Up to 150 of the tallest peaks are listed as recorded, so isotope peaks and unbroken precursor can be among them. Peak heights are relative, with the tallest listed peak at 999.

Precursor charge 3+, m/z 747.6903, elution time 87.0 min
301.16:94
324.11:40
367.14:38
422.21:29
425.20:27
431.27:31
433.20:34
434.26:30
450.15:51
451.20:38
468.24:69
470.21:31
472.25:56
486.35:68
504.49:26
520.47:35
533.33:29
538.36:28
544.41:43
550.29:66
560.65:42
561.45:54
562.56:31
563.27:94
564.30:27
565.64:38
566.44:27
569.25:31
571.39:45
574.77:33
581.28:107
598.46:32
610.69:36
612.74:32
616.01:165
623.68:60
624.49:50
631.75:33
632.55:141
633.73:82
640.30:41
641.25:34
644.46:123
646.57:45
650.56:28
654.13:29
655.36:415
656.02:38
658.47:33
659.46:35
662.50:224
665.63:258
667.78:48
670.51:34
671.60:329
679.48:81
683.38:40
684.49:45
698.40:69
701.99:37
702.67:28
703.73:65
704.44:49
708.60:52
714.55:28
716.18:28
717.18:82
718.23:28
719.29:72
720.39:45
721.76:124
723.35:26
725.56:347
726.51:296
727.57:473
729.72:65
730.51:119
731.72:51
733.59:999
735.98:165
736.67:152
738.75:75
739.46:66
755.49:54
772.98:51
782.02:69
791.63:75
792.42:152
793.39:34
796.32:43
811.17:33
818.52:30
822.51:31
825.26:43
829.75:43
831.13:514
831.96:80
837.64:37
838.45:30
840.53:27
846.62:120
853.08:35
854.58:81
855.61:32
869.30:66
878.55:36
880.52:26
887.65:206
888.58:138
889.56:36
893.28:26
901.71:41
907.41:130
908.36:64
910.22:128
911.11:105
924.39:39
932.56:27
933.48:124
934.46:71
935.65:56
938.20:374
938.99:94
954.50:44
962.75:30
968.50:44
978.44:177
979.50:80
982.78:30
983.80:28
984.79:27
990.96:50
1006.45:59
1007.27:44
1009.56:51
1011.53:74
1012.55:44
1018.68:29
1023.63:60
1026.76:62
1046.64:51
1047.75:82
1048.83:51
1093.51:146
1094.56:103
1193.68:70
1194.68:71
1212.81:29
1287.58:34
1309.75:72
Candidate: [Carbamyl]-GEHTLPIYGHDADIEQFQK
Confidence: more likely than not
Precursor neutral mass: 2240.049 Da
Fragment annotation: 367.14 [b3]; 422.21 [y3]; 468.24 [b4]; 550.29 [y4]; 563.27 [b5-H2O]; 564.30 [b5-H2O M+1]; 581.28 [b5]; 616.01 [y10++]; 632.55 [b11++]; 644.46 [y11++]; 671.60 [y17+++]; 679.48 [y5]; 725.56 [b13++]; 792.42 [y6]; 793.39 [y6 M+1]; 831.13 [y14++]; 846.62 [b15++]; 887.65 [y15++]; 907.41 [y7]; 908.36 [y7 M+1]; 910.22 [b16++]; 938.20 [y16++]; 954.50 [b8]; 978.44 [y8]; 979.50 [y8 M+1]; 1011.53 [b9]; 1012.55 [b9 M+1]; 1093.51 [y9]; 1094.56 [y9 M+1]; 1287.58 [y11]

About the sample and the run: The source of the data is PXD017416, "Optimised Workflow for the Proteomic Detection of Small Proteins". The sample was prepared from Bacillus subtilis subsp. subtilis str. 168. Experimental condition: strain: 168 trp+; material: cells; extract: Lys-C digest; method: LTQ Orbitrap Elite, CID. Precursor fragmentation: CID. MS2 resolution: low (0.5 m/z tolerance).